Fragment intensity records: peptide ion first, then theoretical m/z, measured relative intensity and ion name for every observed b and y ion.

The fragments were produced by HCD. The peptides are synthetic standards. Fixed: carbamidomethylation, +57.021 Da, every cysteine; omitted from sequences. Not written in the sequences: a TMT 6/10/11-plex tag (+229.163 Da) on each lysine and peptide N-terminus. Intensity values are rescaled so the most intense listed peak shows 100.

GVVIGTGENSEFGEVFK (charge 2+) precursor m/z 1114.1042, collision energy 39
287.192	29	b1
376.276	39	y1
386.260	81	b2
485.328	100	b3
523.344	41	y2
598.413	41	b4
622.413	23	y3
655.434	19	b5
751.455	6	y4
756.482	9	b6
808.477	19	y5
813.503	7	b7
942.546	8	b8
955.545	18	y6
1056.589	8	b9
1084.588	4	y7
1143.621	3	b10
1171.620	6	y8
1272.663	8	b11
1285.663	5	y9
1414.705	1	y10
1419.732	2	b12
1471.727	4	y11
1476.753	2	b13
1572.774	2	y12
1605.796	4	b14
1629.796	6	y13
1742.880	2	y14

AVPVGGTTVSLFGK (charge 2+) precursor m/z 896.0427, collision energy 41
301.207	100	b1
376.276	9	y1
400.276	51	b2
433.297	19	y2
497.328	3	b3
580.366	19	y3
596.397	6	b4
653.418	2	b5
693.450	9	y4
710.440	2	b6
780.482	18	y5
811.488	3	b7
879.550	5	y6
912.535	3	b8
980.598	4	y7
1011.604	2	b9
1081.646	2	y8
1098.636	2	b10
1138.667	3	y9
1195.688	7	y10
1294.757	2	y11
1391.810	12	y12

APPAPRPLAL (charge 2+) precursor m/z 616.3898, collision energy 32
203.139	2	y2
301.207	100	b1
398.260	5	b2
410.256	19	b6 2+
413.276	6	y4
417.763	4	y8 2+
466.290	35	y9 2+
515.324	2	b8 2+
550.843	6	b9 2+
566.350	12	b4
666.430	3	y6
819.504	1	b6
834.520	6	y8
931.572	40	y9

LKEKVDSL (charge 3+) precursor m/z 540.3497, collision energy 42
132.102	25	y1
219.134	25	y2
343.254	100	b1
350.760	42	b2 2+
415.281	92	b3 2+
593.910	17	b4 2+
638.897	75	y7 2+
700.958	17	b6 2+
790.487	58	y5
829.555	17	b3
919.530	33	y6

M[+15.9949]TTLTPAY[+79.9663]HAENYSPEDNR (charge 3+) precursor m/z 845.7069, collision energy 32
175.119	19	y1
289.162	100	y2
377.206	5	b1
404.189	13	y3
478.253	6	b2
579.301	8	b3
630.284	43	y5
666.284	43	y11 2+
671.309	33	b9 2+
692.385	15	b4
706.828	30	b10 2+
717.316	48	y6
771.349	28	b11 2+
787.799	8	y12 2+
793.433	47	b5
828.371	31	b12 2+
871.844	31	y14 2+
880.380	26	y7
909.902	10	b13 2+
953.418	7	b14 2+
961.523	7	b7
994.422	41	y8
1123.465	49	y9
1123.979	6	b17 2+
1194.502	44	y10
1204.552	20	b8
1331.561	13	y11